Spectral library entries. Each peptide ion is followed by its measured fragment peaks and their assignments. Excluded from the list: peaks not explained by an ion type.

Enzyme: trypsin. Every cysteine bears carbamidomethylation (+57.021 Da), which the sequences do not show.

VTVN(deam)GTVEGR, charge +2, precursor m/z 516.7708
158.092 = 2% y1-NH3+
173.129 = 44% a2+
175.119 = 4% y1+
183.113 = 21% b2-H2O+
201.124 = 24% b2+
215.102 = 2% internal-VN(deam)
232.141 = 12% y2+
274.103 = 2% internal-N(deam)GT
282.181 = 7% b3-H2O+
358.172 = 2% y7-H2O++
361.182 = 5% y3+
407.707 = 2% y8-H2O++
416.712 = 5% y8++
460.251 = 6% y4+
561.299 = 5% y5+
600.311 = 2% y6-H2O+
618.321 = 34% y6+
715.337 = 8% y7-H2O+
716.323 = 8% y7-NH3+
733.347 = 100% y7+
814.408 = 4% y8-H2O+
832.416 = 44% y8+
915.453 = 2% y9-H2O+
933.463 = 11% y9+
Assignment confidence: 99%

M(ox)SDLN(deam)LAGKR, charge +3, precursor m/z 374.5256
175.119 = 50% y1+
201.123 = 41% internal-DL-CO
216.140 = 16% y4++
229.118 = 16% internal-DL
272.681 = 25% y5++
330.195 = 39% y6++
360.235 = 87% y3+
386.736 = 28% y7++
431.272 = 100% y4+
444.251 = 9% y8++
514.212 = 11% b5-CH4SO+
544.355 = 38% y5+
659.382 = 49% y6+
772.464 = 9% y7+
Assignment confidence: 99%

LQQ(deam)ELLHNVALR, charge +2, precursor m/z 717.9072
110.072 = 11% imm H
175.119 = 36% y1+
225.123 = 16% b2-NH3+
242.149 = 53% b2+
258.109 = 11% internal-QQ(deam)
355.209 = 9% y6++
359.240 = 19% y3+
371.192 = 21% b3+
458.307 = 12% y4+
500.234 = 21% b4+
532.814 = 9% y9++
572.351 = 43% y5+
588.330 = 11% y10-H2O++
597.334 = 17% y10++
613.319 = 9% b5+
652.356 = 19% y11-H2O++
652.852 = 33% y11-NH3++
661.366 = 9% y11++
709.409 = 100% y6+
822.492 = 69% y7+
935.575 = 37% y8+
1064.623 = 35% y9+
1076.574 = 8% b9+
1193.661 = 84% y10+
Assignment confidence: 99%